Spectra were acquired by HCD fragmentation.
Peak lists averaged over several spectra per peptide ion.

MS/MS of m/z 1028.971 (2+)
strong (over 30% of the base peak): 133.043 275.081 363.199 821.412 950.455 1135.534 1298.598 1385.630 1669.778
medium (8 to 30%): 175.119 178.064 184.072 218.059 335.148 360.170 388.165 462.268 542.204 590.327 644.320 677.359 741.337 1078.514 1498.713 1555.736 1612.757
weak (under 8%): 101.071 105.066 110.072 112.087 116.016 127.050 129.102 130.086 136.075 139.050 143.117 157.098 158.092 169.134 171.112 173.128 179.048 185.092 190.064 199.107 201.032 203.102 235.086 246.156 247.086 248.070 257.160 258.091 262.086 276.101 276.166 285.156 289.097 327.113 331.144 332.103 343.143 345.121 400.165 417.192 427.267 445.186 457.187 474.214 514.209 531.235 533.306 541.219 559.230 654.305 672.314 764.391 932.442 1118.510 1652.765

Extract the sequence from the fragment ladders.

Charge 2+ and m/z 1028.971 put the neutral mass of the precursor at 2055.927 Da.

y series read C-terminus first; origin at water plus a proton (19.018):
y1 175.119: +156.101 = R
y2 276.166: +101.047 = T
y3 363.199: +87.033 = S
y4 462.268: +99.069 = V
y5 533.306: +71.038 = A
y6 590.327: +57.021 = G
y7 677.359: +87.032 = S
y8 764.391: +87.032 = S
y9 821.412: +57.021 = G
y10 950.455: +129.043 = E
y11 1078.514: +128.059 = Q
y12 1135.534: +57.020 = G
y13 1298.598: +163.064 = Y
y14 1385.630: +87.032 = S
y15 1498.713: +113.083 = L/I
y16 1555.736: +57.023 = G
y17 1612.757: +57.021 = G
y18 1669.778: +57.021 = G
Last y ion to MH+: 387.16 = a gap, not read here

b series, N-terminal end first, starting from the mass of a proton (1.007):
b2 218.059: +217.052 = a mass that would fit C + N
b3 275.081: +57.022 = G
b4 388.165: +113.084 = L/I
b5 445.186: +57.021 = G
b(n) 559.230: +114.044 = a mass that would fit N, or G + G
b(n) 672.314: +113.084 = L/I

From these steps alone: (217.052 Da)GLGGGLSYGQEGSSGAVSTR. Read L as L or I.

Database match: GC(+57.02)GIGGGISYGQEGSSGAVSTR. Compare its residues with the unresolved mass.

GC(+57.02) accounts for the 217.052 gap (calc. 217.052).
The peptide's calculated mass is 2055.928 Da.

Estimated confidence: high, 99%
Ions assigned:
- imm. Q, 101.071
- imm. R-NH3, 112.087
- imm. C(cam), 133.043
- imm. Y, 136.075
- GI-CO internal, 143.117
- y1-NH3, 158.092
- GI internal, 171.112
- y1, 175.119
- a2, 190.064
- b2, 218.059
- a3, 247.086
- b3, 275.081
- y2, 276.166
- GIGG internal, 285.156
- C(+57.02)GI internal, 331.144
- a4, 360.170
- y3, 363.199
- b4, 388.165
- a5, 417.192
- b5, 445.186
- y4, 462.268
- a7, 531.235
- y5, 533.306
- b7-H2O, 541.219
- b7, 559.230
- y6, 590.327
- a8, 644.320
- b8-H2O, 654.305
- b8, 672.314
- y7, 677.359
- b9-H2O, 741.337
- y8, 764.391
- y9, 821.412
- y10-H2O, 932.442
- y10, 950.455
- y11, 1078.514
- y12-NH3, 1118.510
- y12, 1135.534
- y13, 1298.598
- y14, 1385.630
- y15, 1498.713
- y16, 1555.736
- y17, 1612.757
- y18-NH3, 1652.765
- y18, 1669.778